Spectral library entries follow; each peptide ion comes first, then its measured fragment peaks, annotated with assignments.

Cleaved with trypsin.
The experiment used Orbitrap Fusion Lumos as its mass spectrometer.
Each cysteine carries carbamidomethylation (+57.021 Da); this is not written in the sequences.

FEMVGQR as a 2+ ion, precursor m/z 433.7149
101.071 2 immonium Q
102.055 8 immonium E
104.053 6 immonium M
112.087 3 immonium R-NH3
120.081 100 immonium F
129.103 14
130.087 5
131.082 4
136.076 40
147.113 9
157.134 3
158.093 4 y1-NH3
159.077 3
173.130 3
175.120 35 y1
185.166 8
186.091 12
187.145 3
193.097 3
197.130 3
201.124 3
203.122 7 int(MV-CO)
204.136 3
207.114 29
215.140 3
223.109 2
226.119 3
231.117 4 int(MV)
235.109 13
243.136 3
249.124 53 a2
265.119 2
273.121 4
277.120 34 b2
286.151 3 y2-NH3
290.148 4
303.180 3 y2
310.181 2
325.163 3
326.147 6
343.174 8 y3-NH3
360.201 28 y3
372.191 3
376.185 4
377.189 5
389.214 6
442.242 3 y4-NH3
459.269 31 y4
460.258 2
466.244 4
502.301 12
503.297 2
532.293 3
539.251 2
573.285 4 y5-NH3
579.325 4
590.310 87 y5
613.331 5
617.369 3
631.343 18
653.336 3
681.330 2
701.345 7 y6-H2O
719.353 27 y6
Confidence: very high

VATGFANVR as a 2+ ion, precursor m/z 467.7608
120.081 29 immonium F
129.103 11
130.087 4
131.082 4 int(TG-CO)
136.076 13
143.119 49 a2
145.098 5 int(AT-CO)
147.113 9
158.093 5 y1-NH3
159.077 8 int(TG)
171.077 6
171.114 43 b2
173.093 9 int(AT)
173.129 6
175.120 24 y1
183.114 4
187.145 4
189.088 6
199.072 4
201.124 5
212.104 4
257.162 3 y2-NH3
262.120 7
272.162 3 b3
274.189 4 y2
288.135 4 int(TGF-H2O)
294.183 9
303.673 8 y5++
306.146 4 int(TGF)
327.169 4
338.184 5
360.210 14
365.688 3
371.206 4 y3-NH3
373.703 6 y7-H2O++
387.701 4
388.233 11 y3
409.221 20 y8-H2O++
426.236 3
437.234 5
442.243 4 y4-NH3
459.269 52 y4
473.248 9
521.311 10
560.282 8
562.278 5
604.327 5
606.339 37 y5
622.359 14
632.343 4
663.359 72 y6
673.363 6
719.409 8
720.375 5
734.361 7
746.401 4 y7-H2O
747.389 4 y7-NH3
764.408 100 y7
774.391 13
787.412 3
817.433 10 y8-H2O
820.393 5
821.392 11
835.444 37 y8
Confidence: very high

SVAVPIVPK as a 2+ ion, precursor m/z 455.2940
101.071 5
104.053 5
110.072 6
120.081 64
129.103 38 y1-H2O
130.087 18 y1-NH3
131.082 10
136.076 57
143.118 12
147.113 33 y1
157.134 10
159.078 6
159.093 18
159.113 100 a2
165.055 6
170.061 10
171.113 7
175.120 15
182.082 7
183.150 12
185.165 8
187.109 60 b2
187.144 10
191.082 10
197.129 10
199.182 14
201.125 9
207.114 5
211.145 26
213.088 7
215.140 7
217.099 9
226.156 7 y2-H2O
228.136 6
235.109 11
243.136 6
244.167 53 y2
246.183 7
258.147 32 b3
262.141 6
263.105 9
277.190 6 y5++
310.215 27 int(VPI)
312.158 6
319.164 12
322.154 6
330.169 5
343.237 9 y3
381.253 20 int(AVPI)
432.249 11
480.323 8
509.298 5
510.300 7
520.281 9
553.377 33 y5
561.295 7
646.383 7
681.354 8
682.347 18
723.485 17 y7
725.398 6
747.391 5
761.410 7
795.422 11
Confidence: very high

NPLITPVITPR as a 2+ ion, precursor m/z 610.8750
120.081 22
129.102 16
130.065 6
131.081 6
136.076 39
141.102 14
147.113 14
159.076 9
159.092 10
173.128 9
175.119 18 y1
178.304 9
183.113 7
183.149 10 int(PL-CO)
184.108 7 a2
187.071 8
187.108 8
187.144 8 int(IT-CO)
195.077 6 b2-NH3
197.129 8 int(PV)
199.181 13 int(LI-CO)
201.124 10
211.144 18 int(PL)
212.104 26 b2
215.140 10 int(IT)
227.176 6 int(LI)
235.108 19
249.160 9
263.105 7
266.150 9
272.174 14 y2
297.194 7 a3
300.172 6
307.177 13 b3-H2O
308.161 26 b3-NH3
324.233 6
325.188 50 b3
341.716 11 y6++
373.220 6 y3
438.271 10 b4
486.306 6 y4
592.296 8
620.302 7
682.426 84 y6
690.374 7
691.378 10
719.376 8
720.375 10
739.447 18
760.414 6
761.420 14
762.416 21
763.400 7
783.474 100 y7
833.455 6
834.443 6
875.501 8
896.558 80 y8
919.486 16
920.488 35
935.465 7
944.489 14
957.466 9
1009.643 21 y9
Confidence: very high

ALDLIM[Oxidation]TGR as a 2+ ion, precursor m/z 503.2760
101.071 10
102.055 5
110.072 5
120.081 27
129.066 9
129.103 17
130.087 9
132.081 4
136.076 24
147.113 11
157.134 100 a2
167.056 7
173.129 6
175.120 16 y1
185.129 42 b2
185.166 5
186.126 4
187.088 5
199.181 12 int(LI-CO)
201.124 17 int(LD-CO)
204.135 17
207.114 10
227.177 5 int(LI)
229.119 14 int(LD)
232.142 6 y2
235.109 4
260.141 22
260.197 4
288.136 9
297.159 4 y5++
299.063 18
300.157 55 b3
319.162 4
329.194 5
333.189 11 y3
342.204 8 int(LDL)
344.978 5
385.246 8 a4
413.241 6 b4
415.038 7
416.227 22 y4-CH4SO
457.253 15
480.225 43 y4
494.234 4
529.311 33 y5-CH4SO
551.292 4
572.281 9
574.227 5
593.310 45 y5
595.312 5
608.316 20
642.395 27 y6-CH4SO
674.349 5
706.393 26 y6
719.349 38
732.372 4
757.422 92 y7-CH4SO
771.379 16
778.325 12
802.339 5
803.408 4 y7-H2O
821.420 78 y7
858.410 11
891.414 5
Confidence: very high